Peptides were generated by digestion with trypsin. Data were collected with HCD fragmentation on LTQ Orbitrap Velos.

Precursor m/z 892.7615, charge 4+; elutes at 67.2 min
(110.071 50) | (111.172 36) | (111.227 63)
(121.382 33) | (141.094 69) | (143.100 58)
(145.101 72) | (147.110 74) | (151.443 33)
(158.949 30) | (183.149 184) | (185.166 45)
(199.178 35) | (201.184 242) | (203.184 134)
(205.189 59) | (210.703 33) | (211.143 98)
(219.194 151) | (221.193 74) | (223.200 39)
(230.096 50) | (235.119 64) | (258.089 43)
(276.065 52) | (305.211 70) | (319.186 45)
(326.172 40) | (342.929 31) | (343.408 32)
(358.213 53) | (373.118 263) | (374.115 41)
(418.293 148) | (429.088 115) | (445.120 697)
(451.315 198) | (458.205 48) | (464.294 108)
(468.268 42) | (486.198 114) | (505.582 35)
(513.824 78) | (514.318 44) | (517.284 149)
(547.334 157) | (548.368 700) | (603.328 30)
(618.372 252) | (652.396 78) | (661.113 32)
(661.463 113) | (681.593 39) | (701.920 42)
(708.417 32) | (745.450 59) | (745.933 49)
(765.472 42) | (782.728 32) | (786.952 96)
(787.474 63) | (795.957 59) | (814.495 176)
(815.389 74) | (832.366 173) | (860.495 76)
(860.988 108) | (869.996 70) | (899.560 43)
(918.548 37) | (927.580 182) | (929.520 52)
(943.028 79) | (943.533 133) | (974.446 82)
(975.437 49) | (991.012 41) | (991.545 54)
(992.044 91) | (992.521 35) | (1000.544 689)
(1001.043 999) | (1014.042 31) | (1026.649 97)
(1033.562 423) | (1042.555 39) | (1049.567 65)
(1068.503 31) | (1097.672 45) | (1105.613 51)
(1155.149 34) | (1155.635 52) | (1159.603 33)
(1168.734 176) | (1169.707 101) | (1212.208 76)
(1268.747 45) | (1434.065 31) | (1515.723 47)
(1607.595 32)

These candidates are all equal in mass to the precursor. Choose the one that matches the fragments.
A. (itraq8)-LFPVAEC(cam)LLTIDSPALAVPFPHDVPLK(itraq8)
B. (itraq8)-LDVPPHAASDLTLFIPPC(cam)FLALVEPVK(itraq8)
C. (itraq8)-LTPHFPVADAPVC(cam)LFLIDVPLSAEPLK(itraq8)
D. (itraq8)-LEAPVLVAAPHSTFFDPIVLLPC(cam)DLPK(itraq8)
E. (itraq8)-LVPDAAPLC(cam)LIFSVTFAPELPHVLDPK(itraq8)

D

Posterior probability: 0.90
Peaks accounted for: 451.315 = y1 +K(itraq8), 548.368 = y2 +P, 661.463 = y3 +L, 1033.562 = y6 +PC(cam)D, 517.284 = y6 2+, 418.293 = b1 +(itraq8)-L, 547.334 = b2 +E, 618.372 = b3 +A, 814.495 = b5 +PV, 927.580 = b6 +L, 1026.649 = b7 +V, 1097.672 = b8 +A, 1168.734 = b9 +A, 701.920 = b11 2+ +PH, 745.450 = b12 2+ +S, 795.957 = b13 2+ +T, 943.028 = b15 2+ +FF, 1000.544 = b16 2+ +D, 1105.613 = b18 2+ +PI, 1155.149 = b19 2+ +V, 786.952 = b13-H2O 2+, 860.495 = b14-H2O 2+, 991.545 = b16-H2O 2+, 326.172 = int. DPI, 373.118 = int. PC(cam)D, 486.198 = int. LPC(cam)D, 110.071 = imm(H), 305.211 = whole tag, 374.115 = int. PC(cam)D 13C, 860.988 = b14-H2O 2+ 13C, 943.533 = b15 2+ 13C, 992.044 = b16-H2O 2+ 13C, 1001.043 = b16 2+ 13C, 1155.635 = b19 2+ 13C